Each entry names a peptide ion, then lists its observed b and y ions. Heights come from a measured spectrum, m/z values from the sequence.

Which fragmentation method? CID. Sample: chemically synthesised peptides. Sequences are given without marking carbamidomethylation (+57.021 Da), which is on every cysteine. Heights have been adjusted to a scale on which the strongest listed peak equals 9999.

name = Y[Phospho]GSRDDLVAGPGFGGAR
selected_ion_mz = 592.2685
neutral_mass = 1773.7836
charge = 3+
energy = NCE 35
303.178;500 "y3", 331.174;6899 "y7 2+", 360.199;5000 "y4", 395.204;3501 "y9 2+", 444.738;800 "y10 2+", 493.703;4299 "b8 2+", 501.280;200 "y11 2+", 507.267;1300 "y5", 529.221;7997 "b9 2+", 544.192;900 "b4"
557.732;9999 "b10 2+", 558.793;600 "y12 2+", 564.289;1400 "y6", 606.258;100 "b11 2+", 634.769;1000 "b12 2+", 659.219;200 "b5", 661.342;6298 "y7", 694.357;300 "y14 2+", 708.303;2600 "b13 2+", 718.363;4599 "y8"
736.814;900 "b14 2+", 737.873;300 "y15 2+", 765.325;200 "b15 2+", 766.384;100 "y16 2+", 774.245;100 "b6", 789.400;3601 "y9", 800.843;300 "b16 2+", 887.329;1600 "b7", 888.469;400 "y10", 986.398;2300 "b8"
1057.435;1500 "b9", 1114.456;2099 "b10", 1116.580;100 "y12"
//

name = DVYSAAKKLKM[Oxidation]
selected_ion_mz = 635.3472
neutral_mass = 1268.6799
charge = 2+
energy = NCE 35
215.103;600 "b2", 294.148;800 "y2", 332.215;100 "y5 2+", 367.733;100 "y6 2+", 378.166;700 "b3", 403.252;500 "y7 2+", 407.232;700 "y3", 446.768;2400 "y8 2+", 465.198;400 "b4", 488.777;200 "b9 2+"
528.299;6801 "y9 2+", 535.327;1800 "y4", 536.235;700 "b5", 552.824;9999 "b10 2+", 577.834;3601 "y10 2+", 607.272;1100 "b6", 663.422;2099 "y5", 734.459;3100 "y6", 735.367;900 "b7", 805.496;2099 "y7"
863.462;1300 "b8", 892.528;3000 "y8", 976.546;2400 "b9", 1055.592;1100 "y9", 1104.641;1100 "b10"
//

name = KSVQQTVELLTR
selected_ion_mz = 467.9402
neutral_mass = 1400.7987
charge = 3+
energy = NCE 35
175.119;600 "y1", 251.671;600 "y4 2+", 276.167;3100 "y2", 286.164;100 "b5 2+", 315.203;300 "b3", 316.192;1100 "y5 2+", 336.687;1300 "b6 2+", 365.727;500 "y6 2+", 386.222;5200 "b7 2+", 389.251;4299 "y3"
416.250;300 "y7 2+", 443.261;500 "b4", 450.743;2700 "b8 2+", 480.280;200 "y8 2+", 502.335;2800 "y4", 507.285;3200 "b9 2+", 544.309;200 "y9 2+", 563.827;2099 "b10 2+", 571.320;400 "b5", 614.351;1800 "b11 2+"
631.377;9999 "y5", 637.359;100 "y11 2+", 672.367;1300 "b6", 730.446;600 "y6", 771.436;1400 "b7", 900.479;800 "b8", 1013.563;100 "b9"
//

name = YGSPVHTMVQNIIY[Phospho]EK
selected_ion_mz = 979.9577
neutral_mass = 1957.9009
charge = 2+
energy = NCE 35
405.177;100 "b4", 486.734;700 "b9 2+", 504.245;1600 "b5", 519.185;5898 "y3", 543.765;200 "y8 2+", 550.763;200 "b10 2+", 607.785;400 "b11 2+", 609.285;200 "y9 2+", 632.269;3999 "y4", 641.304;2199 "b6"
659.809;300 "y10 2+", 664.327;500 "b12 2+", 720.869;1400 "b13 2+", 728.339;3000 "y11 2+", 742.352;1600 "b7", 745.353;1899 "y5", 777.873;1000 "y12 2+", 826.399;9999 "y13 2+", 842.384;2300 "b14 2+", 859.396;2700 "y6"
869.915;6201 "y14 2+", 873.392;2600 "b8", 898.426;2199 "y15 2+", 906.905;3300 "b15 2+", 972.461;1600 "b9", 987.455;100 "y7", 1086.523;3999 "y8", 1100.519;2700 "b10", 1214.562;1600 "b11", 1217.564;4299 "y9"
1318.611;5497 "y10", 1327.646;5497 "b12", 1440.730;6498 "b13", 1455.670;2900 "y11", 1554.739;400 "y12", 1651.791;200 "y13", 1683.760;1200 "b14", 1795.845;300 "y15", 1812.803;800 "b15"
//

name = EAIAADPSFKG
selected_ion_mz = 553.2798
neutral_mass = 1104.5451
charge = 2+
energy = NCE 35
201.087;1064 "b2", 204.134;638 "y2", 268.147;851 "y5 2+", 314.171;1489 "b3", 351.203;1701 "y3", 385.208;4467 "b4", 396.698;425 "y8 2+", 438.235;3403 "y4", 453.240;3618 "y9 2+", 456.245;1701 "b5"
488.759;425 "y10 2+", 515.764;9999 "b10 2+", 535.287;7446 "y5", 571.272;1277 "b6", 650.314;8295 "y6", 721.352;4043 "y7", 792.389;6171 "y8", 902.425;1064 "b9", 905.473;1915 "y9"
//

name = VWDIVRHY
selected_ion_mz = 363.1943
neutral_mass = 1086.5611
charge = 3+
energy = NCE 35
182.081;500 "y1", 286.155;1100 "b2", 287.658;200 "y4 2+", 344.200;900 "y5 2+", 401.714;5497 "y6 2+", 453.751;800 "b7 2+", 475.241;200 "y3", 494.754;9999 "y7 2+", 574.310;300 "y4", 687.394;200 "y5"
//

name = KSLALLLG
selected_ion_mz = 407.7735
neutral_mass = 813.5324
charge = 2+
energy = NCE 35
189.123;1300 "y2", 302.207;1500 "y3", 313.715;300 "b6 2+", 329.218;200 "b3", 370.257;9999 "b7 2+", 400.255;400 "b4", 415.292;200 "y4", 486.329;200 "y5", 513.340;2199 "b5", 626.424;5000 "b6"
739.508;600 "b7"
//

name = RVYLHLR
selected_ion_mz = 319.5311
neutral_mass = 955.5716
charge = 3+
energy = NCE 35
175.119;1400 "y1", 213.135;6699 "y3 2+", 256.177;1300 "b2", 269.677;900 "y4 2+", 288.203;9999 "y2", 335.195;1999 "b5 2+", 351.208;100 "y5 2+", 391.737;400 "b6 2+", 400.742;700 "y6 2+", 419.240;7099 "b3"
425.262;7699 "y3", 532.324;6098 "b4", 538.346;600 "y4"
//

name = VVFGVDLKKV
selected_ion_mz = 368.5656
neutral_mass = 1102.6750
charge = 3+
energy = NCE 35
199.144;1600 "b2", 244.184;700 "y4 2+", 351.231;900 "y6 2+", 379.742;400 "y7 2+", 429.758;300 "b8 2+", 453.276;9999 "y8 2+", 493.805;200 "b9 2+", 502.811;1400 "y9 2+", 617.329;100 "b6"
//

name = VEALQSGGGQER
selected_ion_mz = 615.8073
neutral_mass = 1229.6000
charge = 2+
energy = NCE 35
229.118;1999 "b2", 300.155;3000 "b3", 304.162;600 "y2", 409.691;600 "y8 2+", 413.239;1800 "b4", 432.220;300 "y3", 466.233;400 "y9 2+", 489.242;1100 "y4", 501.752;2099 "y10 2+", 541.298;2300 "b5"
546.263;2199 "y5", 566.273;300 "y11 2+", 603.284;4599 "y6", 628.330;600 "b6", 685.352;600 "b7", 690.317;9999 "y7", 742.373;400 "b8", 799.394;200 "b9", 818.375;6601 "y8", 927.453;500 "b10"
931.459;1899 "y9", 1002.496;2500 "y10", 1056.496;500 "b11"
//

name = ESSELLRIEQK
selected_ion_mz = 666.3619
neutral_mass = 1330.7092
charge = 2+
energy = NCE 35
217.082;417 "b2", 275.171;2291 "y2", 404.214;625 "y3", 433.157;208 "b4", 450.287;833 "y7 2+", 514.809;417 "y8 2+", 517.298;1666 "y4", 529.280;208 "b9 2+", 546.241;417 "b5", 558.325;2291 "y9 2+"
593.309;417 "b10 2+", 601.841;4167 "y10 2+", 659.325;417 "b6", 673.399;2084 "y5", 786.483;2707 "y6", 815.426;2084 "b7", 899.567;2291 "y7", 928.510;2084 "b8", 1028.610;625 "y8", 1057.552;9999 "b9"
1115.642;625 "y9", 1185.611;3957 "b10"
//

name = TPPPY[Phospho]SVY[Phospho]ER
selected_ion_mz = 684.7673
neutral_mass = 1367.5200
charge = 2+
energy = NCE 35
537.191;200 "y7 2+", 547.191;100 "y3", 585.717;9999 "y8 2+", 634.243;1300 "y9 2+", 636.243;200 "b5", 646.260;300 "y4", 733.292;100 "y5", 1073.374;500 "y7", 1170.427;1899 "y8", 1194.416;100 "b9"
//